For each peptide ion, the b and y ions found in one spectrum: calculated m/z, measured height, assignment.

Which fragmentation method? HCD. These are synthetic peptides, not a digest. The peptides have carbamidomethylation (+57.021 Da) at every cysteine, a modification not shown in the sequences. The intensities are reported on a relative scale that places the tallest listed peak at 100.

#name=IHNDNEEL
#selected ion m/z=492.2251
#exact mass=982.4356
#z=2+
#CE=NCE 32
mz, Abund, Annotation
723.306, 100, b6
132.102, 96, y1
251.150, 59, b2
594.263, 52, b5
852.348, 41, b7
480.220, 28, b4
365.193, 18, b3
362.156, 11, b6(2+)
297.635, 10, b5(2+)
261.145, 5, y2
$$$$

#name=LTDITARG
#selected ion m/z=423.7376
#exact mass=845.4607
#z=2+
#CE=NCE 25
mz, Abund, Annotation
632.336, 100, y6
215.139, 85, b2
404.225, 68, y4
517.309, 32, y5
330.166, 24, b3
733.384, 23, y7
303.178, 12, y3
443.250, 4, b4
367.196, 3, y7(2+)
232.140, 2, y2
544.298, 2, b5
$$$$

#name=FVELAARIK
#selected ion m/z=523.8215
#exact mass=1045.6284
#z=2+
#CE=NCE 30
mz, Abund, Annotation
800.499, 100, y7
247.144, 54, b2
558.372, 48, y5
147.113, 40, y1
671.456, 39, y6
376.187, 31, b3
400.753, 18, y7(2+)
487.335, 18, y4
450.287, 16, y8(2+)
899.567, 6, y8
787.446, 5, b7
260.197, 4, y2
416.298, 4, y3
489.271, 4, b4
336.232, 3, y6(2+)
394.227, 3, b7(2+)
560.308, 1, b5
$$$$

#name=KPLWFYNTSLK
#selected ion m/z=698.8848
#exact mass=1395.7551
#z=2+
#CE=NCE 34
mz, Abund, Annotation
1058.531, 100, y8
872.451, 70, y7
1268.667, 55, y10
1171.615, 49, y9
147.113, 47, y1
725.383, 46, y6
226.155, 32, b2
562.320, 29, y5
260.197, 25, y2
339.239, 22, b3
448.277, 21, y4
347.229, 19, y3
525.318, 16, b4
634.837, 14, y10(2+)
835.450, 13, b6
1137.573, 13, b9
949.493, 10, b7
672.387, 9, b5
1250.657, 9, b10
1050.541, 7, b8
625.832, 1, b10(2+)
$$$$

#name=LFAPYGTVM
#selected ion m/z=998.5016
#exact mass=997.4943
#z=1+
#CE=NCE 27
mz, Abund, Annotation
667.312, 100, y6
738.349, 29, y7
750.382, 8, b7
849.451, 7, b8
261.160, 5, b2
332.197, 5, b3
592.313, 4, b5
249.127, 3, y2
407.196, 3, y4
429.250, 2, b4
570.259, 2, y5
$$$$

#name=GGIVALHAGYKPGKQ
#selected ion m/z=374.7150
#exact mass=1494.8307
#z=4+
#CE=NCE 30
mz, Abund, Annotation
493.264, 100, y9(2+)
429.246, 74, y4
585.325, 63, y11(2+)
848.462, 44, y8
549.806, 35, y10(2+)
215.126, 34, y4(2+)
777.425, 25, y7
390.552, 22, y11(3+)
423.575, 19, y12(3+)
329.179, 16, y9(3+)
115.050, 14, b2
634.859, 12, y12(2+)
228.134, 11, b3
275.171, 10, y2
332.193, 10, y3
424.735, 10, y8(2+)
147.076, 9, y1
366.873, 9, y10(3+)
389.216, 4, y7(2+)
557.341, 4, y5
720.404, 4, y6
985.521, 4, y9
$$$$

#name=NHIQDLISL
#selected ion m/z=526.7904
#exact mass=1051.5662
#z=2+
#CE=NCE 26
mz, Abund, Annotation
219.134, 100, y2
721.363, 82, b6
834.447, 81, b7
608.279, 23, b5
132.102, 21, y1
921.479, 13, b8
461.243, 12, b8(2+)
361.185, 7, b6(2+)
365.193, 7, b3
493.252, 5, b4
252.109, 4, b2
332.218, 3, y3
417.727, 3, b7(2+)
304.643, 2, b5(2+)
$$$$

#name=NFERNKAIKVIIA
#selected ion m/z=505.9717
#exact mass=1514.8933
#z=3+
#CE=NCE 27
mz, Abund, Annotation
657.388, 100, b11(2+)
713.930, 34, b12(2+)
600.846, 31, b10(2+)
203.139, 23, y2
627.898, 23, y11(2+)
430.722, 12, b7(2+)
551.312, 10, b9(2+)
701.432, 8, y12(2+)
262.119, 6, b2
487.264, 6, b8(2+)
656.471, 6, y6
727.508, 5, y7
563.377, 4, y10(2+)
395.204, 3, b6(2+)
973.521, 3, b8
428.305, 2, y8(2+)
543.386, 2, y5
661.305, 2, b5
789.400, 2, b6
391.161, 1, b3
$$$$

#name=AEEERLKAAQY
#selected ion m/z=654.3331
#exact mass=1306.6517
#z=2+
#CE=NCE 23
mz, Abund, Annotation
563.796, 100, b10(2+)
856.452, 45, b7
998.527, 45, b9
554.293, 38, y9(2+)
310.140, 29, y2
927.489, 29, b8
201.087, 21, b2
489.772, 21, y8(2+)
452.214, 17, y4
728.357, 16, b6
381.177, 15, y3
615.273, 9, b5
499.767, 8, b9(2+)
580.309, 6, y5
330.130, 5, b3
425.251, 5, y7(2+)
464.248, 5, b8(2+)
849.494, 5, y7
618.815, 4, y10(2+)
182.081, 3, y1
693.393, 3, y6
978.537, 3, y8
1107.579, 3, y9
$$$$

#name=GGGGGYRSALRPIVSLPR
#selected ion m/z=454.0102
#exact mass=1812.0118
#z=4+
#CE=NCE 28
mz, Abund, Annotation
566.997, 100, y16(3+)
547.990, 44, y15(3+)
528.983, 16, y14(3+)
586.004, 11, y17(3+)
115.050, 10, b2
472.288, 5, y4
272.172, 4, y2
509.975, 3, y13(3+)
781.493, 2, y7
172.072, 1, b3
175.119, 1, y1
525.843, 1, y9(2+)
571.356, 1, y5
604.877, 1, y11(2+)
$$$$

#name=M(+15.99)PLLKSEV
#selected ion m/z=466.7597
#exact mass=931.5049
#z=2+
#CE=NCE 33
mz, Abund, Annotation
575.340, 100, y5
462.256, 84, y4
393.242, 57, y7(2+)
118.086, 55, y1
358.180, 42, b3
785.477, 42, y7
245.095, 40, b2
688.424, 38, y6
471.264, 22, b4
408.220, 14, b7(2+)
334.161, 12, y3
686.391, 9, b6
343.699, 8, b6(2+)
599.359, 6, b5
815.433, 6, b7
247.129, 5, y2
344.716, 4, y6(2+)
$$$$